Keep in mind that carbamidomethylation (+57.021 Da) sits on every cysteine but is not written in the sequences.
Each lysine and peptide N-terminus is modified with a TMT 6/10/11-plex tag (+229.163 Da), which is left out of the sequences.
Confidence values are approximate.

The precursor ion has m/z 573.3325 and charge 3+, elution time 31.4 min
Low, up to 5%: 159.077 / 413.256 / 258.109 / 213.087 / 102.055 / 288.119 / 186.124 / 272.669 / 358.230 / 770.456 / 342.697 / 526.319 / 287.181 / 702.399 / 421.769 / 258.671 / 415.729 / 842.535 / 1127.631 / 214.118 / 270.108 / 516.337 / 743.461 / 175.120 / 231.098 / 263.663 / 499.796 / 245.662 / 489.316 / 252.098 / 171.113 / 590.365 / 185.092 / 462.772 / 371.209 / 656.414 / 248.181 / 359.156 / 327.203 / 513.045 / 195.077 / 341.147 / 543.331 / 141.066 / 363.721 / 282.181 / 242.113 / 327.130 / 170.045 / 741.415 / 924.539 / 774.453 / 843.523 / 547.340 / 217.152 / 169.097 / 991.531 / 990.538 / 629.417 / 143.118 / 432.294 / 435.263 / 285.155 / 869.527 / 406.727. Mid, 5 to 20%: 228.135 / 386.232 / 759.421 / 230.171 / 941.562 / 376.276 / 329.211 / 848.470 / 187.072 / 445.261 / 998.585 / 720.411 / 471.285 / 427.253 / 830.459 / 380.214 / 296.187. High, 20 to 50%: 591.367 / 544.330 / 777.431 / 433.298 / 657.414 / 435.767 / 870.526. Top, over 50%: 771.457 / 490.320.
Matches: {"QSVLNVAGETGGK": 0.99}
PTMs: only the fixed ones | Chemical formula: C68[13C]8H130N18[15N]2O24 | Calculated mass: 1716.9776 Da | Mass error: -1.1 ppm | Protein: Sodium-dependent neutral amino acid transporter SLC6A17 (Slc6a17, Q8BJI1) | Residues the ladder does not order: none
Fragment assignments: 102.055 = Imm-E, 141.066 = internal TG-H2O, 143.118 = internal VA-CO, 159.077 = internal TG, 171.113 = internal VA, 186.124 = internal NV-CO, 187.072 = internal GE, 213.087 = internal ET-H2O, 214.118 = internal NV, 217.152 = y2 2+, 228.135 = internal LN, 230.171 = whole tag, 231.098 = internal ET, 245.662 = y3 2+, 258.109 = internal AGE, 270.108 = internal GET-H2O, 285.155 = internal NVA, 287.181 = y4-H2O 2+, 288.119 = internal GET, 296.187 = y4 2+, 327.203 = internal VLN, 358.230 = b1, 359.156 = internal AGET, 376.276 = y1, 380.214 = y6-H2O 2+, 415.729 = y7-H2O 2+, 427.253 = b2-H2O, 433.298 = y2, 445.261 = b2, 490.320 = y3, 516.337 = a3, 526.319 = b3-H2O, 544.330 = b3, 591.367 = y4, 629.417 = a4, 657.414 = b4, 702.399 = y5-H2O, 720.411 = y5, 743.461 = a5, 759.421 = y6-H2O, 771.457 = b5, 777.431 = y6, 830.459 = y7-H2O, 842.535 = a6, 848.470 = y7, 870.526 = b6, 924.539 = b7-NH3, 941.562 = b7, 998.585 = b8, 1127.631 = b9

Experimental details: The sample is from Mus musculus. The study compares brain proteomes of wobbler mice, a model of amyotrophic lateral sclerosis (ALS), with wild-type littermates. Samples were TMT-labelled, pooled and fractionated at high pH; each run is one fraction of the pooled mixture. Sample conditions: material: brain; tmt mix: wobbler and wild type; fraction: 12. The digestion used trypsin. Instrument of acquisition: Q Exactive.